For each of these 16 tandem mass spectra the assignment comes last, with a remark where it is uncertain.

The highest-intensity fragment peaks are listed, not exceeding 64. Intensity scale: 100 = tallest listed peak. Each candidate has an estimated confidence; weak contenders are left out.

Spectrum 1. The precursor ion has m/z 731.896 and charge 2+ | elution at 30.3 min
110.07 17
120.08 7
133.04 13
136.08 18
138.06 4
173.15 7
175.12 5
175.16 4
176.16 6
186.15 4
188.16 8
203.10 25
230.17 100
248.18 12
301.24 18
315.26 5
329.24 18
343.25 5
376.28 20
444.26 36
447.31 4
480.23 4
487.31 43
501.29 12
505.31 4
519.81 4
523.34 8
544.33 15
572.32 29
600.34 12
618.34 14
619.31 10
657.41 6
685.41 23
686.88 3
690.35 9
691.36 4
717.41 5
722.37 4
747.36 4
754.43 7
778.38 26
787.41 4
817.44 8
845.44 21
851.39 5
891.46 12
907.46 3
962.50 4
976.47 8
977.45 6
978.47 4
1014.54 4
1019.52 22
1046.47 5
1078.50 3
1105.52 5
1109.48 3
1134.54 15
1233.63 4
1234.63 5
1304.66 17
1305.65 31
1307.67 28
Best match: (tmt)-VDGALC(cam)ME(-h2o)K(tmt) (prob. 90%)
Modified residues: a TMT 6/10/11-plex tag on the N-terminus, carbamidomethylation on C6, dehydration on E8 and a TMT 6/10/11-plex tag on K9; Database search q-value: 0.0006
Ion assignments: 376.28 is y1, 487.31 is y2, 618.34 is y3, 778.38 is y4, 891.46 is y5, 962.50 is y6, 1019.52 is y7, 1134.54 is y8, 329.24 is b1, 444.26 is b2, 501.29 is b3, 572.32 is b4, 685.41 is b5, 845.44 is b6, 976.47 is b7, 600.34 is y3-H2O, 301.24 is a1, 544.33 is a4, 657.41 is a5, 817.44 is a6, 133.04 is Imm-C(cam), 230.17 is tag ion

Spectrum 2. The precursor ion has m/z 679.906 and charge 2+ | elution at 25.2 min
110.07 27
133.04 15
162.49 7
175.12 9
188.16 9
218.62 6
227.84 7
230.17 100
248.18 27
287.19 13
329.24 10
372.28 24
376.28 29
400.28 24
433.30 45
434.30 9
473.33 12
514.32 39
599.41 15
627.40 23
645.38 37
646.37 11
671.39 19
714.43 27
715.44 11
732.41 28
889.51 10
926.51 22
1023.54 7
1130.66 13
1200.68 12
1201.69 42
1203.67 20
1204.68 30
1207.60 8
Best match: (tmt)-GINISPDGK(tmt) (prob. 99%)
Modified residues: a TMT 6/10/11-plex tag on the N-terminus and a TMT 6/10/11-plex tag on K9; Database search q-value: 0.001
Ion assignments: 376.28 is y1, 433.30 is y2, 645.38 is y4, 732.41 is y5, 287.19 is b1, 400.28 is b2, 514.32 is b3, 627.40 is b4, 714.43 is b5, 926.51 is b7, 372.28 is a2, 599.41 is a4, 671.39 is prec-NH3++, 230.17 is tag ion

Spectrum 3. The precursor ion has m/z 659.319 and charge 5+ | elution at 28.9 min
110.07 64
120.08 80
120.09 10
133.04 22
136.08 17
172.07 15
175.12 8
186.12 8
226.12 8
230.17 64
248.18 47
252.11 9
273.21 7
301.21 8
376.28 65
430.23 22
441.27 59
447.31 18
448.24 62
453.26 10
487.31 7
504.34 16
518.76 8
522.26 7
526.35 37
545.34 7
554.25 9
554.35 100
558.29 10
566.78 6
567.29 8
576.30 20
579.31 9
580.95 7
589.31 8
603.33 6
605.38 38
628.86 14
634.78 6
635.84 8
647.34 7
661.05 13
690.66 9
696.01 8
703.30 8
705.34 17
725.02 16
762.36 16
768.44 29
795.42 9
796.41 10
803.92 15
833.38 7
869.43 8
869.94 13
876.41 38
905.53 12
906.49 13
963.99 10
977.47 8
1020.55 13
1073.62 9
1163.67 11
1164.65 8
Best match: (tmt)-W(diox)QEGNVFSC(cam)SVMHEALHNHYTQK(tmt) (prob. 90%)
Modified residues: a TMT 6/10/11-plex tag on the N-terminus, dioxidation on W1, carbamidomethylation on C9 and a TMT 6/10/11-plex tag on K23; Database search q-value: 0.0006
Ion assignments: 376.28 is y1, 504.34 is y2, 605.38 is y3, 768.44 is y4, 453.26 is y5++, 803.92 is y11++, 869.43 is y12++, 448.24 is b1, 576.30 is b2, 705.34 is b3, 762.36 is b4, 876.41 is b5, 487.31 is y2-NH3, 795.42 is y11-NH3++, 558.29 is b2-H2O, 172.07 is int. GN, 252.11 is int. HN, 110.07 is Imm-H, 120.08 is Imm-F, 133.04 is Imm-C(cam), 136.08 is Imm-Y, 230.17 is tag ion, 869.94 is y12++ iso1

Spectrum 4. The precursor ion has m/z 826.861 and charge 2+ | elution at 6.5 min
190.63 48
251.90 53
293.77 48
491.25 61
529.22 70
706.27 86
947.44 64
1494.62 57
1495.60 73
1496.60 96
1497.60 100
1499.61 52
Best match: (tmt)-TC(cam)QQAEC(cam)PGGC(cam)R (prob. 60%)
Ion assignments: 706.27 is y6, 491.25 is b2, 947.44 is b6, 529.22 is y5-NH3

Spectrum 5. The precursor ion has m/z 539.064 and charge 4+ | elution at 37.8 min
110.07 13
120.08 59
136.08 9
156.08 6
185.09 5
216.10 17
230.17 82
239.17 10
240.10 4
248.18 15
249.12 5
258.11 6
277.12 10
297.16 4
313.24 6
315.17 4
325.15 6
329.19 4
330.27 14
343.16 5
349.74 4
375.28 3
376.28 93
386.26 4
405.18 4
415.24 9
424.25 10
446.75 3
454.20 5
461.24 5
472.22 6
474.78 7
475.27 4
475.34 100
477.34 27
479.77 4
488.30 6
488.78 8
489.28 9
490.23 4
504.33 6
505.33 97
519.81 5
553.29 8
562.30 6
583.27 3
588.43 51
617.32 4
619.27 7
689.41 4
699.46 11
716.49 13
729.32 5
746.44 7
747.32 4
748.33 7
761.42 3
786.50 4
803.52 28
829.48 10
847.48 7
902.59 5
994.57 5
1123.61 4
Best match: K(tmt)FPSGTFEQVSQLVK(tmt) (prob. 75%); (tmt)-KFPSGTFEQVSQLVK(tmt) (prob. 20%)
The site of the modification is ambiguous.
Ion assignments, assuming the first: 376.28 is y1, 475.34 is y2, 588.43 is y3, 716.49 is y4, 803.52 is y5, 902.59 is y6, 505.33 is b2, 689.41 is b4, 746.44 is b5, 847.48 is b6, 424.25 is b6++, 994.57 is b7, 1123.61 is b8, 562.30 is b8++, 699.46 is y4-NH3, 786.50 is y5-NH3, 488.30 is b2-NH3, 829.48 is b6-H2O, 415.24 is b6-H2O++, 488.78 is b7-H2O++, 553.29 is b8-H2O++, 617.32 is b9-H2O++, 330.27 is a1, 477.34 is a2, 185.09 is int. PS, 216.10 is int. SQ, 240.10 is int. EQ-H2O, 249.12 is int. TF, 258.11 is int. EQ, 277.12 is int. FE, 297.16 is int. QVS-H2O, 315.17 is int. QVS, 343.16 is int. PSGT, 405.18 is int. FEQ, 619.27 is int. PSGTFE, 120.08 is Imm-F, 230.17 is tag ion, 489.28 is b7-H2O++ iso1

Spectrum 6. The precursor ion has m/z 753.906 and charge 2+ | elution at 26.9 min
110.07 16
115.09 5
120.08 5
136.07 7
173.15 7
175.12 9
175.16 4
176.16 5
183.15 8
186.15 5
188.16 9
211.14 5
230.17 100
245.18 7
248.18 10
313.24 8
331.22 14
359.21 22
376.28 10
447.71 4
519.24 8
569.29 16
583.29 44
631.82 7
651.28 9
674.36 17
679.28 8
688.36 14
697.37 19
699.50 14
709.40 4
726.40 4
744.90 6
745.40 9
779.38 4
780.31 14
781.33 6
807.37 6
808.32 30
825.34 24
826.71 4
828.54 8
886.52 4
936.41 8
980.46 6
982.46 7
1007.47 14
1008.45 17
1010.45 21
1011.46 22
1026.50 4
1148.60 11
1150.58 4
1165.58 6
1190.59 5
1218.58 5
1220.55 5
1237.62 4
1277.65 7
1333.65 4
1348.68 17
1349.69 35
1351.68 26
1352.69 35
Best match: (tmt)-EC(cam)C(cam)EK(tmt)PLL (prob. 99%)
Modified residues: a TMT 6/10/11-plex tag on the N-terminus, carbamidomethylation on C2, carbamidomethylation on C3 and a TMT 6/10/11-plex tag on K5; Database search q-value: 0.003
Ion assignments: 245.18 is y2, 699.50 is y4, 828.54 is y5, 1148.60 is y7, 359.21 is b1, 519.24 is b2, 679.28 is b3, 808.32 is b4, 1165.58 is b5, 583.29 is b5++, 631.82 is b6++, 688.36 is b7++, 331.22 is a1, 651.28 is a3, 744.90 is prec-H2O++, 745.40 is prec-NH3++, 807.37 is int. C(cam)C(cam)EK(tmt), 230.17 is tag ion

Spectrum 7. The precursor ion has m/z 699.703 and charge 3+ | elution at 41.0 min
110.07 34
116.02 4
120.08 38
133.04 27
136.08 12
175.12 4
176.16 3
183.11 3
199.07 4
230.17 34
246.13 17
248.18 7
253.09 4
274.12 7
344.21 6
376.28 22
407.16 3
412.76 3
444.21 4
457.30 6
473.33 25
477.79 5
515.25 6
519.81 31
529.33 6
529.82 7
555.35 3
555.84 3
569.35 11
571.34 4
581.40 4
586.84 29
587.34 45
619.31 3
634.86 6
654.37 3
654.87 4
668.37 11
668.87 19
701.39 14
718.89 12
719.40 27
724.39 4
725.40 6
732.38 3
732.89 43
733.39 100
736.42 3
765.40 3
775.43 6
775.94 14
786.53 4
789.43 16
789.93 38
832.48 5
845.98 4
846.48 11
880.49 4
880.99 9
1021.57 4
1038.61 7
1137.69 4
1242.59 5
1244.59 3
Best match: (tmt)-NLNEK(tmt)DYELLC(cam)LD (prob. 99%)
Modified residues: a TMT 6/10/11-plex tag on the N-terminus, a TMT 6/10/11-plex tag on K5 and carbamidomethylation on C11; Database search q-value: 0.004
Ion assignments: 407.16 is y3, 344.21 is b1, 457.30 is b2, 571.34 is b3, 529.33 is b5++, 586.84 is b6++, 668.37 is b7++, 732.89 is b8++, 789.43 is b9++, 845.98 is b10++, 724.39 is b8-NH3++, 133.04 is Imm-C(cam), 136.08 is Imm-Y, 230.17 is tag ion

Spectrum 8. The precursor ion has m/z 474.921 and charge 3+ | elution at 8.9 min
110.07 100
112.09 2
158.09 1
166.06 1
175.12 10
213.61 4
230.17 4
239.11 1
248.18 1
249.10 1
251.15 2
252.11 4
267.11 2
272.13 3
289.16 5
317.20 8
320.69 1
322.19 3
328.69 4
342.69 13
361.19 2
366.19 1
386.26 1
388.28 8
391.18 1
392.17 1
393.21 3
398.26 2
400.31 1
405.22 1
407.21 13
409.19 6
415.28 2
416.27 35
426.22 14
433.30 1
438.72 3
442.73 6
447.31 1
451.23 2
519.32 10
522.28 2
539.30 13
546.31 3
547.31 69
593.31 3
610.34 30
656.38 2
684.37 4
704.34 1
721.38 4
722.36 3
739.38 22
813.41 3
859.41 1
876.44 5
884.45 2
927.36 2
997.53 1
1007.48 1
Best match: (tmt)-SVMHEALHNR (prob. 99%)
Modified residues: a TMT 6/10/11-plex tag on the N-terminus; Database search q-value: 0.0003
Ion assignments: 175.12 is y1, 289.16 is y2, 426.22 is y3, 213.61 is y3++, 539.30 is y4, 610.34 is y5, 739.38 is y6, 876.44 is y7, 438.72 is y7++, 1007.48 is y8, 317.20 is b1, 416.27 is b2, 547.31 is b3, 684.37 is b4, 342.69 is b4++, 813.41 is b5, 407.21 is b5++, 884.45 is b6, 442.73 is b6++, 997.53 is b7, 158.09 is y1-NH3, 272.13 is y2-NH3, 409.19 is y3-NH3, 522.28 is y4-NH3, 593.31 is y5-NH3, 721.38 is y6-H2O, 722.36 is y6-NH3, 361.19 is y6-H2O++, 859.41 is y7-NH3, 398.26 is b2-H2O, 388.28 is a2, 519.32 is a3, 656.38 is a4, 239.11 is int. HE-CO, 249.10 is int. HE-H2O, 251.15 is int. LH, 252.11 is int. HN, 267.11 is int. HE, 322.19 is int. ALH, 451.23 is int. HEAL, 110.07 is Imm-H, 112.09 is Imm-R-NH3, 230.17 is tag ion

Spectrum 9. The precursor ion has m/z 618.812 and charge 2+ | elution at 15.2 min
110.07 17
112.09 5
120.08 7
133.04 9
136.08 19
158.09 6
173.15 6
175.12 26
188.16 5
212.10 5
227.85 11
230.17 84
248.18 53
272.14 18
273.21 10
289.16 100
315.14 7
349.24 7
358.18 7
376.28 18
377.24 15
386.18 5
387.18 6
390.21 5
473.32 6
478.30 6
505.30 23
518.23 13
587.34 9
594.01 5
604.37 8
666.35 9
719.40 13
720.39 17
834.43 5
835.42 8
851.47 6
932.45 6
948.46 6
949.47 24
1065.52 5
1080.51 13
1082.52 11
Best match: (tmt)-FQVDNN(deam)NR (prob. 70%); (tmt)-FQVDN(deam)NNR (prob. 25%)
The site of the modification is ambiguous.
Ion assignments, assuming the first: 175.12 is y1, 289.16 is y2, 518.23 is y4, 377.24 is b1, 505.30 is b2, 604.37 is b3, 719.40 is b4, 948.46 is b6, 158.09 is y1-NH3, 272.14 is y2-NH3, 386.18 is y3-H2O, 587.34 is b3-NH3, 349.24 is a1, 112.09 is Imm-R-NH3, 120.08 is Imm-F, 230.17 is tag ion

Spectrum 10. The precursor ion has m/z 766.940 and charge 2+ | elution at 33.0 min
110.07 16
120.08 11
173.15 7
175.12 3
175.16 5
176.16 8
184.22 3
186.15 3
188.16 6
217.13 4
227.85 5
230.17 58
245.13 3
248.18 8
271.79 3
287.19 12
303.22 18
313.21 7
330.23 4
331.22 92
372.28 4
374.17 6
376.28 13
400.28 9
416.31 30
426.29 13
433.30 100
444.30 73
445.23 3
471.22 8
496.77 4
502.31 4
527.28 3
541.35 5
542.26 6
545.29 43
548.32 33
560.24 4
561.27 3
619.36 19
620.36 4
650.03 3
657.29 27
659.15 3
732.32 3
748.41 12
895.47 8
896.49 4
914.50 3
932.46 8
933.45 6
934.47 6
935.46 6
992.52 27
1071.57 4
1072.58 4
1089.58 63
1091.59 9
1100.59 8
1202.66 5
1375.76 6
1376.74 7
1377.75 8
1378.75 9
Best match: (tmt)-TLPPFEAN(deam)GK(tmt) (prob. 99%)
Modified residues: a TMT 6/10/11-plex tag on the N-terminus, deamidation on N8 and a TMT 6/10/11-plex tag on K10; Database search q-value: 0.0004
Ion assignments: 376.28 is y1, 433.30 is y2, 548.32 is y3, 619.36 is y4, 748.41 is y5, 895.47 is y6, 992.52 is y7, 496.77 is y7++, 1089.58 is y8, 545.29 is y8++, 1202.66 is y9, 331.22 is b1, 444.30 is b2, 541.35 is b3, 1100.59 is b8, 1071.57 is y8-H2O, 426.29 is b2-H2O, 303.22 is a1, 416.31 is a2, 1072.58 is a8, 217.13 is int. PF-CO, 245.13 is int. PF, 374.17 is int. PFE, 471.22 is int. PPFE, 542.26 is int. PPFEA, 657.29 is int. PPFEAN(deam), 120.08 is Imm-F, 230.17 is tag ion

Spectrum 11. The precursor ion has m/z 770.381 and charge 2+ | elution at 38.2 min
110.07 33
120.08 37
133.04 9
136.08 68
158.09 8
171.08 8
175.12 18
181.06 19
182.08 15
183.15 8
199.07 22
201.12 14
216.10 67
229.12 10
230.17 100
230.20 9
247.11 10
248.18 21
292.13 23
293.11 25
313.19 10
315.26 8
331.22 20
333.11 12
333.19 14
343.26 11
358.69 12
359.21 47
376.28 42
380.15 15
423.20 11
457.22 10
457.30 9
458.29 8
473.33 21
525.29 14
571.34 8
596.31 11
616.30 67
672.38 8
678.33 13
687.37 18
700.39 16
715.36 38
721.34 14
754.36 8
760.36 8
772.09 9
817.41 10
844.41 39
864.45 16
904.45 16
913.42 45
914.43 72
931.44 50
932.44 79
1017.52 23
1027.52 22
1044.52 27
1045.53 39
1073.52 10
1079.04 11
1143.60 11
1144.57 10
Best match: (tmt)-EPC(cam)VESLVSQY (prob. 99%)
Modified residues: a TMT 6/10/11-plex tag on the N-terminus and carbamidomethylation on C3; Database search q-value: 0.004
Ion assignments: 182.08 is y1, 359.21 is b1, 616.30 is b3, 715.36 is b4, 844.41 is b5, 931.44 is b6, 1044.52 is b7, 1143.60 is b8, 292.13 is y2-H2O, 293.11 is y2-NH3, 380.15 is y3-NH3, 678.33 is y6-H2O, 913.42 is b6-H2O, 331.22 is a1, 687.37 is a4, 133.04 is Imm-C(cam), 136.08 is Imm-Y, 230.17 is tag ion

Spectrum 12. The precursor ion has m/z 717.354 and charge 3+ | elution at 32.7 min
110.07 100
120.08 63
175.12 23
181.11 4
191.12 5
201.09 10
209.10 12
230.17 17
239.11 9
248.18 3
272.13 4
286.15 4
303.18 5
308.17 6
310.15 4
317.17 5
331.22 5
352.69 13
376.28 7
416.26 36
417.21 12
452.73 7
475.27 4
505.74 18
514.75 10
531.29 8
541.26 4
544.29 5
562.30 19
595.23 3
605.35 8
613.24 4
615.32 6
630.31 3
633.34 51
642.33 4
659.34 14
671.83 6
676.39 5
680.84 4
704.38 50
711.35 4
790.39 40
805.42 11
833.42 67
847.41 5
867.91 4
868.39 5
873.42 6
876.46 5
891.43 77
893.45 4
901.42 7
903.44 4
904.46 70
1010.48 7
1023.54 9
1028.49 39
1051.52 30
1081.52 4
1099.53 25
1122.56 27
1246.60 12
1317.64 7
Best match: (tmt)-TSGSAAEAFAHTMQDLQR (prob. 99%)
Modified residues: a TMT 6/10/11-plex tag on the N-terminus; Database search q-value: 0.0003
Ion assignments: 175.12 is y1, 303.18 is y2, 416.26 is y3, 531.29 is y4, 659.34 is y5, 790.39 is y6, 891.43 is y7, 1028.49 is y8, 514.75 is y8++, 1099.53 is y9, 1246.60 is y10, 1317.64 is y11, 331.22 is b1, 475.27 is b3, 562.30 is b4, 633.34 is b5, 704.38 is b6, 833.42 is b7, 904.46 is b8, 1051.52 is b9, 1122.56 is b10, 630.31 is b11++, 680.84 is b12++, 286.15 is y2-NH3, 873.42 is y7-H2O, 1010.48 is y8-H2O, 505.74 is y8-H2O++, 1081.52 is y9-H2O, 541.26 is y9-H2O++, 901.42 is y17-H2O++, 544.29 is b4-H2O, 615.32 is b5-H2O, 671.83 is b12-H2O++, 605.35 is a5, 676.39 is a6, 805.42 is a7, 876.46 is a8, 1023.54 is a9, 711.35 is prec-H2O+++, 181.11 is int. AH-CO, 201.09 is int. AE, 209.10 is int. AH, 239.11 is int. HT, 272.13 is int. AAE, 310.15 is int. AHT, 110.07 is Imm-H, 120.08 is Imm-F, 230.17 is tag ion

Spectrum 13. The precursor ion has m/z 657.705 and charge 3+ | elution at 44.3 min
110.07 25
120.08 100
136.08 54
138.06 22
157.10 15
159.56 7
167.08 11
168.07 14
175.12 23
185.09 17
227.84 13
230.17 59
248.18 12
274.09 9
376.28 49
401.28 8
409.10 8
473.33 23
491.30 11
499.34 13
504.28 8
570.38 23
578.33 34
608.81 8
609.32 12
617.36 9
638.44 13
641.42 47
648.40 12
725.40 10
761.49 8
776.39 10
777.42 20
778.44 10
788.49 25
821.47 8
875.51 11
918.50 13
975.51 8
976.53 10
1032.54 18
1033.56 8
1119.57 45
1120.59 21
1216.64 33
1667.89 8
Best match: (tmt)-GIVAAFYSGPSLSDK(tmt) isolated at M+1 (prob. 99%)
Modified residues: a TMT 6/10/11-plex tag on the N-terminus and a TMT 6/10/11-plex tag on K15; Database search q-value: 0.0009
Ion assignments: 376.28 is y1, 491.30 is y2, 578.33 is y3, 778.44 is y5, 875.51 is y6, 499.34 is b3, 570.38 is b4, 641.42 is b5, 788.49 is b6, 157.10 is int. PS-CO, 167.08 is int. PS-H2O, 185.09 is int. PS, 120.08 is Imm-F, 136.08 is Imm-Y, 230.17 is tag ion

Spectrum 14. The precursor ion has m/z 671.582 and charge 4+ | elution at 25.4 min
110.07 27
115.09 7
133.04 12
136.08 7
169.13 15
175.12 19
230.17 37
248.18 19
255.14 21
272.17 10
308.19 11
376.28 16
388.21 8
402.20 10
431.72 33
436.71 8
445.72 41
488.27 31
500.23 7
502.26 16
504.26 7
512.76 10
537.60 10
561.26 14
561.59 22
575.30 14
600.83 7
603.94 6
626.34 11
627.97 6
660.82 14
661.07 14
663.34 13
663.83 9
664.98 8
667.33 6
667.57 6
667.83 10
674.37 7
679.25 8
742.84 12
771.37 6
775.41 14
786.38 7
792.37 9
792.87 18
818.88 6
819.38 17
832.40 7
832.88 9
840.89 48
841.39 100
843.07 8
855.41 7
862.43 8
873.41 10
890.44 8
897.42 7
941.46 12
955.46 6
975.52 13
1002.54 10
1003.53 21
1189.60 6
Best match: (tmt)-RQEC(cam)SIPVC(cam)GQDQVTVAMTPR with a sodium ion in place of a proton (+21.982 Da); the site is not settled (prob. 90%)
Ion assignments: 175.12 is y1, 272.17 is y2, 504.26 is y4, 575.30 is y5, 674.37 is y6, 775.41 is y7, 388.21 is y7++, 1002.54 is y9, 742.84 is y13++, 792.37 is y14++, 840.89 is y15++, 402.20 is b4++, 890.44 is b5, 445.72 is b5++, 1003.53 is b6, 502.26 is b6++, 841.39 is b12++, 255.14 is y2-NH3, 832.40 is y15-NH3++, 626.34 is b3-NH3, 786.38 is b4-NH3, 873.41 is b5-NH3, 436.71 is b5-H2O++, 832.88 is b12-NH3++, 975.52 is a6, 667.33 is prec-NH3++++, 679.25 is int. PVC(cam)GQD(na), 133.04 is Imm-C(cam), 230.17 is tag ion, 792.87 is y14++ iso1

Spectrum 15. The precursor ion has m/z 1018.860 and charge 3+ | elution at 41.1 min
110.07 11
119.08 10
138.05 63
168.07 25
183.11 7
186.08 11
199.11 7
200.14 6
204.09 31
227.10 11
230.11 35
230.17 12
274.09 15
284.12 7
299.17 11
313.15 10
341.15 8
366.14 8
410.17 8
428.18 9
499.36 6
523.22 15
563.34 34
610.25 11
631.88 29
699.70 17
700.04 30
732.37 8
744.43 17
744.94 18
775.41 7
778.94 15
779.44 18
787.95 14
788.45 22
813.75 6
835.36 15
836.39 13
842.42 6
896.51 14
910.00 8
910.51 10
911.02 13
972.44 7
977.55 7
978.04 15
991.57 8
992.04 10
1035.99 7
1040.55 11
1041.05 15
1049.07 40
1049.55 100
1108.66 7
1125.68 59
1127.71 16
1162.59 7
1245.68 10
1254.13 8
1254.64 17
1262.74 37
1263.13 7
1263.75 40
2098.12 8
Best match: (tmt)-IRPLTSLDHPQSPFYDPEGGSITQVA (prob. 85%)
Modified residues: a TMT 6/10/11-plex tag on the N-terminus; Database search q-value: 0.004
Ion assignments: 499.36 is b2, 1125.68 is b8, 563.34 is b8++, 1262.74 is b9, 631.88 is b9++, 744.43 is b11++, 787.95 is b12++, 910.00 is b14++, 1049.07 is b16++, 299.17 is y3-H2O, 1108.66 is b8-NH3, 778.94 is b12-H2O++, 779.44 is b12-NH3++, 1040.55 is b16-NH3++, 1254.13 is b21-NH3++, 284.12 is int. PEG, 313.15 is int. PQS, 341.15 is int. PEGG, 428.18 is int. PEGGS, 523.22 is int. PFYD, 110.07 is Imm-H, 230.17 is tag ion, 788.45 is b12++ iso1, 1041.05 is b16-NH3++ iso1, 1263.75 is b9 iso1

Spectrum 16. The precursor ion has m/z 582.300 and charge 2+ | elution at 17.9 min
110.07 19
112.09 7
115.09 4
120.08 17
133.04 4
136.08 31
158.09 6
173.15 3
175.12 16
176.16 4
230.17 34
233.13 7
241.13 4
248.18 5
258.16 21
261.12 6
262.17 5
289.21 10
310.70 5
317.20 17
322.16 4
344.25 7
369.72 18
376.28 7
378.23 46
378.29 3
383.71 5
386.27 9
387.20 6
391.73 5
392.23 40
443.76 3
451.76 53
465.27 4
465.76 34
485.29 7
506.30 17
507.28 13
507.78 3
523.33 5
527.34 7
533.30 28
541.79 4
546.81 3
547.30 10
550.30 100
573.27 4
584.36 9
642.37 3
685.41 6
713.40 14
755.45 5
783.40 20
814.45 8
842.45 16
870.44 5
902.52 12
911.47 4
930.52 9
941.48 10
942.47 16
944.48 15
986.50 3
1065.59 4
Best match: (tmt)-SPLGEEM(ox)R (prob. 85%)
Modified residues: a TMT 6/10/11-plex tag on the N-terminus and oxidation on M7; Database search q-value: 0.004
Ion assignments: 175.12 is y1, 322.16 is y2, 317.20 is b1, 527.34 is b3, 584.36 is b4, 713.40 is b5, 842.45 is b6, 158.09 is y1-NH3, 258.16 is y2-CH4SO, 387.20 is y3-CH4SO, 783.40 is y7-CH4SO, 289.21 is a1, 685.41 is a5, 814.45 is a6, 550.30 is prec-CH4SO++, 112.09 is Imm-R-NH3, 230.17 is tag ion

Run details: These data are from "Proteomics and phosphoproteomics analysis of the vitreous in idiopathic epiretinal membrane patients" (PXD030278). The sample originates from Homo sapiens. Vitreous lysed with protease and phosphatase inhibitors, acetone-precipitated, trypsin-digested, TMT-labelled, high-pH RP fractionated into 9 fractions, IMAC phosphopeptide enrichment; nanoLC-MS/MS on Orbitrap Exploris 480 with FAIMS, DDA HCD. Experimental condition: material: vitreous humor. Proteins were cut into peptides with trypsin. Acquired on Orbitrap Exploris 480 with HCD.